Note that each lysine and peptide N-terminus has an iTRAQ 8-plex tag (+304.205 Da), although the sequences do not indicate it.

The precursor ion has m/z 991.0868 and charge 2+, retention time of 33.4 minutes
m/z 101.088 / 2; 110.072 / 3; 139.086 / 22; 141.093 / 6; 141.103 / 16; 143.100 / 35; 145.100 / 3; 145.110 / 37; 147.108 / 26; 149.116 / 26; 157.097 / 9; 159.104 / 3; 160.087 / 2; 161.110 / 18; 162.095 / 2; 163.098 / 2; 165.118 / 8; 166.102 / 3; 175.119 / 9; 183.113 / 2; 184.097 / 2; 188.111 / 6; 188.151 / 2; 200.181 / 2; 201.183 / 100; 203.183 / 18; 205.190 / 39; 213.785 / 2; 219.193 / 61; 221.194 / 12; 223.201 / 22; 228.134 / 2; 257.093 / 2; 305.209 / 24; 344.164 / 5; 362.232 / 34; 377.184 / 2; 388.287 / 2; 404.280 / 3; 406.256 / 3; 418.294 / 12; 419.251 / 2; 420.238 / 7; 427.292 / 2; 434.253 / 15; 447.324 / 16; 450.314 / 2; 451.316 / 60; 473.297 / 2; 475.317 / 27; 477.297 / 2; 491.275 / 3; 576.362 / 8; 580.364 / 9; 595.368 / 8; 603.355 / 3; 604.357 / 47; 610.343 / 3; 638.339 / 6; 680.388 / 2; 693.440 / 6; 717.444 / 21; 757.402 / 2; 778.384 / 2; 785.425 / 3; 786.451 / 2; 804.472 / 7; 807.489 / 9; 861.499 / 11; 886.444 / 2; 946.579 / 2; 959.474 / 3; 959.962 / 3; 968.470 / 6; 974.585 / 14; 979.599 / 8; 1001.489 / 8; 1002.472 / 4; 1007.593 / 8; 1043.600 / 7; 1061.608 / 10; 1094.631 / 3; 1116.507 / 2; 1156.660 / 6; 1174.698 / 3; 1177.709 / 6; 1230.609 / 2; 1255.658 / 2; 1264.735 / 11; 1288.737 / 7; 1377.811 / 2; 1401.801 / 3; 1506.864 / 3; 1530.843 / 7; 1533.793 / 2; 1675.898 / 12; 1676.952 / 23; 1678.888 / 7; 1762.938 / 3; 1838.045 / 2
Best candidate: GIEISGLSLNLEK
Reliability: very high, 99%
Other possibilities: none
Modified residues: only the fixed ones; Error: -6.4 ppm; Explained intensity: 34%; Backbone bonds with an ion: 12 of 12; Neutral mass: 1980.159 Da
Matched peaks:
* 451.316 = y1
* 604.357 = b3
* 362.232 = b1
* 475.317 = b2
* 305.209 = cleaved tag
* 717.444 = b4
* 447.324 = a2
* 974.585 = b7
* 1264.735 = y9
* 861.499 = b6
* 1061.608 = b8
* 580.364 = y2
* 807.489 = y4
* 1007.593 = y6
* 576.362 = a3
* 1288.737 = b10
* 804.472 = b5
* 1043.600 = b8-18
* 1530.843 = b12
* 1177.709 = y8
* 693.440 = y3
* 1506.864 = y11
* 1401.801 = b11
* 1174.698 = b9
* 1377.811 = y10
* 786.451 = b5-18
* 946.579 = a7

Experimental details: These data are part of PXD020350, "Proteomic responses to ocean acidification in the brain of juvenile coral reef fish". The sample analysed here came from Acanthochromis polyacanthus. The sample: material: whole brain; time: juvenile, 5 weeks old; extract: protein, tryptic peptides, SCX fractionated; mixed channels: control and elevated CO2 (short-term, long-term, inter-generational) for sensitive and tolerant parental phenotypes. The protease used was trypsin. What were the spectra measured on? Q Exactive HF.